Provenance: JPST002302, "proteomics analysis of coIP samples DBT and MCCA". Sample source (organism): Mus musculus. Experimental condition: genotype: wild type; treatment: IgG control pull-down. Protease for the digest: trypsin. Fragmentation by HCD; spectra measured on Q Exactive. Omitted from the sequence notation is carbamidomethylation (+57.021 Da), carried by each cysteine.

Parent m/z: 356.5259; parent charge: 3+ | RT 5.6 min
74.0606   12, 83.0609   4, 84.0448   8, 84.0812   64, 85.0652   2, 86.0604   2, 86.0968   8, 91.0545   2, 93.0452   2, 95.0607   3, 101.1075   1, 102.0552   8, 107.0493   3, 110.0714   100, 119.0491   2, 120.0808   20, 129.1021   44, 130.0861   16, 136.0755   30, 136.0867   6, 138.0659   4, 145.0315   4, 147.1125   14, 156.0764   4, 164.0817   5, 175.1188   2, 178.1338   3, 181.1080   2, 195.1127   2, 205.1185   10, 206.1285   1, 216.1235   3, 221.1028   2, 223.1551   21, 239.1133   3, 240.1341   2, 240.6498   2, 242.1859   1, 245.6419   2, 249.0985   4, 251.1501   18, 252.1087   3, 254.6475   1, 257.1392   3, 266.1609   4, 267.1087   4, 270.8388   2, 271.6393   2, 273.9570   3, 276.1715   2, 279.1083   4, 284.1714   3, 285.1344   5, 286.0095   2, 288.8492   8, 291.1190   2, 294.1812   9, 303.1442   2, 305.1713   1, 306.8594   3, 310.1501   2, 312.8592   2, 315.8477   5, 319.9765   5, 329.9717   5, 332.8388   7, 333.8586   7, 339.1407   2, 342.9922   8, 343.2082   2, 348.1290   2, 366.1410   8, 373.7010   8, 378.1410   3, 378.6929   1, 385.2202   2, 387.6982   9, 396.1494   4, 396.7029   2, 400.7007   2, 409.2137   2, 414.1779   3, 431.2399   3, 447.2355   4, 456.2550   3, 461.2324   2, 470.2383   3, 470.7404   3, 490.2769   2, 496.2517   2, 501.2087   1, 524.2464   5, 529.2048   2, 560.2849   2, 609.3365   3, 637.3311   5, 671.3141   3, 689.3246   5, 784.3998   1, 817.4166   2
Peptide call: HLKEEHFK
Posterior probability: 99%
PTMs: none
Calculated mass: 1066.5560 Da
Share of listed intensity explained: 66%
Backbone bonds with an ion: 6 of 7
Taxon: Mus musculus
Order not shown by the fragments: H1-L2
Interpreted peaks: 74.06 = y1++, 84.04 = imm E-H2O, 84.08 = imm K-NH3, 86.10 = imm L/I, 101.11 = imm K, 102.06 = imm E, 110.07 = imm H, 120.08 = imm F, 129.10 = y1-H2O, 130.09 = y1-NH3, 147.11 = y1, 216.12 = y3++, 223.16 = a2, 239.11 = internal-EH-CO, 242.19 = internal-LK, 245.64 = b4-H2O++, 249.10 = internal-EH-H2O, 251.15 = b2, 254.65 = b4++, 257.14 = internal-HF-CO, 267.11 = internal-EH, 271.64 = y4-H2O++, 276.17 = y2-H2O, 285.13 = internal-HF, 294.18 = y2, 378.14 = internal-EEH-H2O, 378.69 = b6-H2O++, 387.70 = b6++, 396.15 = internal-EEH, 400.70 = y6-NH3++, 409.21 = y6++, 414.18 = internal-EHF, 431.24 = y3, 461.23 = b7++, 490.28 = b4-H2O, 524.25 = internal-KEEH, 560.28 = y4, 609.34 = a5, 637.33 = b5, 671.31 = y5-H2O, 689.32 = y5, 817.42 = y6